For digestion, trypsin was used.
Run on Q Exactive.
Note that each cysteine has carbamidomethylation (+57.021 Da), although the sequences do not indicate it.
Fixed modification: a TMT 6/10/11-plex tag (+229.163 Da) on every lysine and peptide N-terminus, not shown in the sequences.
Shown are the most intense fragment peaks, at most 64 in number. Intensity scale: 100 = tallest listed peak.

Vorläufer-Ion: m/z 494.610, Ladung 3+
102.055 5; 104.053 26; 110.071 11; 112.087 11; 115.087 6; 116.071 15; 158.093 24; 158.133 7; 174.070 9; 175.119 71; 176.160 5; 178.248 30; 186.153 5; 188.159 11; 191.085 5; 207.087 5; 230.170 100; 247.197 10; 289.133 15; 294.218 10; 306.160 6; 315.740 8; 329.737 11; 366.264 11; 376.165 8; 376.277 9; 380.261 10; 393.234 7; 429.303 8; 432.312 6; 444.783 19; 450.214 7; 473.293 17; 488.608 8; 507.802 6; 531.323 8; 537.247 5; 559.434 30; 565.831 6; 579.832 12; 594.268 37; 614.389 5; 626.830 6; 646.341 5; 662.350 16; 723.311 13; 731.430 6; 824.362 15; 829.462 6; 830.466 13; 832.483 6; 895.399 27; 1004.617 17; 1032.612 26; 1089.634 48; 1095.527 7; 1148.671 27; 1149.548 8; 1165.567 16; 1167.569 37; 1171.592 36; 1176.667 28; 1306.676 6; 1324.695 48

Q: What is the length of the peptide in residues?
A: Number of residues: 10.

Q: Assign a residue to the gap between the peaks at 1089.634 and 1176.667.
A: The gap amounts to 87.033; the matching residue is serine (S) at residue mass 87.032.

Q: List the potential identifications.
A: KATEGSGSMR
Confidence: 99%

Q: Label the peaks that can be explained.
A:
* 230.17 = intact tag
* 175.12 = y1
* 1089.63 = b7
* 594.27 = y6
* 559.43 = a1
* 1176.67 = b8
* 1148.67 = a8
* 895.40 = y9
* 1032.61 = b6
* 104.05 = Imm-M
* 158.09 = y1-NH3
* 444.78 = b4 2+
* 1004.62 = a6
* 473.29 = b5 2+
* 289.13 = y2-NH3
* 824.36 = y8
* 723.31 = y7
* 579.83 = b8-H2O 2+
* 112.09 = Imm-R-NH3
* 329.74 = b2 2+
* 380.26 = b3 2+
* 294.22 = b1 2+
* 376.17 = y3-NH3
* 488.61 = p-H2O 3+
* 450.21 = y4
* 306.16 = y2
* 507.80 = b6-H2O 2+
* 102.06 = Imm-E
* 537.25 = y5

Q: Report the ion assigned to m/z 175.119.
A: m/z 175.119 is y1: the last residue (R), charge 1+.

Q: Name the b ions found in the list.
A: b1, b2, b3, b4, b5, b6, b7 and b8.

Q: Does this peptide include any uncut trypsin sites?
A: Yes, 1; the enzyme did not cut after K1.